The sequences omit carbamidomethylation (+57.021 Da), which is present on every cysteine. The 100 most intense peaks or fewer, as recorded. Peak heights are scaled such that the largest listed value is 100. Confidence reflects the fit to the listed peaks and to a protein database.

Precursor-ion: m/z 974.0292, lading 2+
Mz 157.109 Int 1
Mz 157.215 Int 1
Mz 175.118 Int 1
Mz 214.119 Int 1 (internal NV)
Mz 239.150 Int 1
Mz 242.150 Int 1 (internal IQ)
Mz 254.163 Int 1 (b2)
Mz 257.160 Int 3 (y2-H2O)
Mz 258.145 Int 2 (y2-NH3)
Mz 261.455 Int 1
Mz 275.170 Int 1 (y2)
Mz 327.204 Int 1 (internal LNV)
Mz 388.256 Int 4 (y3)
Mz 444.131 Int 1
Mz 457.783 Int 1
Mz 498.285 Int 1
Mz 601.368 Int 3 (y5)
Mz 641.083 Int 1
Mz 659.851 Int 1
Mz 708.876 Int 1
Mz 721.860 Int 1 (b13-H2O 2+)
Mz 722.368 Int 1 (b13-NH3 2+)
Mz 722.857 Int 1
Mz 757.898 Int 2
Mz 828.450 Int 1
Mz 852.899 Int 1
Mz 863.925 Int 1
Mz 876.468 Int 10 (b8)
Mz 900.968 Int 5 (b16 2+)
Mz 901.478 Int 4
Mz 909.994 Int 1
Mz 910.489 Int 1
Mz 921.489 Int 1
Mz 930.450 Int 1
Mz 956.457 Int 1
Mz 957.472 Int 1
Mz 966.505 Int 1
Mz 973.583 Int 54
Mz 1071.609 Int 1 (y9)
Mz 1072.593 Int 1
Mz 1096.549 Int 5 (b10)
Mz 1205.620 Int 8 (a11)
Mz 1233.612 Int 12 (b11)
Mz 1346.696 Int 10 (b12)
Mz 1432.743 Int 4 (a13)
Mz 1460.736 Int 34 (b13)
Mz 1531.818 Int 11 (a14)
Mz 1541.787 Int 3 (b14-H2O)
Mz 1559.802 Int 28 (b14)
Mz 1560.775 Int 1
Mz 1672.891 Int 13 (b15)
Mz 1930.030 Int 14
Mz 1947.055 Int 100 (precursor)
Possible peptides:
* RPIHVASDYGHLNVIQK	0.99
Elemental formula: C87H139N27O24
Calculated mass: 1946.0486 Da
Precursor error: -2.5 ppm
Intensity explained: 74%
Cleavages seen: 9 of 16
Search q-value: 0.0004
Source protein: Myotrophin (NEMVEDRAFT_v1g241764, A7RZH7)
Location: 37-53
Taxon: Nematostella vectensis

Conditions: Material from Nematostella vectensis was analysed. Peptides were produced with trypsin as the protease. Analysis was carried out on Q Exactive. Processing: isotope clusters collapsed and converted to charge 1; other peaks left as measured.